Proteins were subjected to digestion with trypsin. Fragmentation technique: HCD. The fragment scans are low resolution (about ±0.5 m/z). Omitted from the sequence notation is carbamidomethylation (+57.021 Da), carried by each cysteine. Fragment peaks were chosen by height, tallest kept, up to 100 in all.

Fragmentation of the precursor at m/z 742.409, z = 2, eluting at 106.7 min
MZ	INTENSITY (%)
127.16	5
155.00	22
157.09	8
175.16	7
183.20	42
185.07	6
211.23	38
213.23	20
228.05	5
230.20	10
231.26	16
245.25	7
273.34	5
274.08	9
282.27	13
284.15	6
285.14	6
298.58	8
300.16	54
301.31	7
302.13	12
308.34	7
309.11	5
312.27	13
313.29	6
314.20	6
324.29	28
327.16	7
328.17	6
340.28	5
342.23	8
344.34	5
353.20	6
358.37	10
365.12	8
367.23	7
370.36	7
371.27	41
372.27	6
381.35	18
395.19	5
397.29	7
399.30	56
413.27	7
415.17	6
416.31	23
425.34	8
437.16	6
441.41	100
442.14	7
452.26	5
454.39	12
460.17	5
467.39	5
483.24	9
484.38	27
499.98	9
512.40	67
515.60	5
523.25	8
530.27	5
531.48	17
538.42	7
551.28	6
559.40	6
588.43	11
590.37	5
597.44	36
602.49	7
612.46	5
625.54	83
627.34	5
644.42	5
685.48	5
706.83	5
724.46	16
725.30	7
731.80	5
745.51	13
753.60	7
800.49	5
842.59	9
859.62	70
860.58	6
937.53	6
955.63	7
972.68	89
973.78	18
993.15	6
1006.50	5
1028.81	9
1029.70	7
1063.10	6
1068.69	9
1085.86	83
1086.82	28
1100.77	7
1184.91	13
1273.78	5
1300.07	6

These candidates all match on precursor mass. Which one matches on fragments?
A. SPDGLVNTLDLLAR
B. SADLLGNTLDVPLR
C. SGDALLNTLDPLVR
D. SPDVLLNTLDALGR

D. Matching b and y ions: 5 for A, 4 for B, 4 for C and 16 for D.

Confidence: very strong
Matched peaks: 157.09 [a2], 175.16 [y1], 282.27 [b3-H2O], 300.16 [b3], 371.27 [a4], 381.35 [b4-H2O], 399.30 [b4], 416.31 [y4], 484.38 [a5], 512.40 [b5], 531.48 [y5], 597.44 [a6], 625.54 [b6], 644.42 [y6], 745.51 [y7], 842.59 [y8-NH3], 859.62 [y8], 860.58 [y8+i], 955.63 [y9-NH3], 972.68 [y9], 973.78 [y9+i], 1068.69 [b10], 1085.86 [y10], 1086.82 [y10+i], 1184.91 [y11]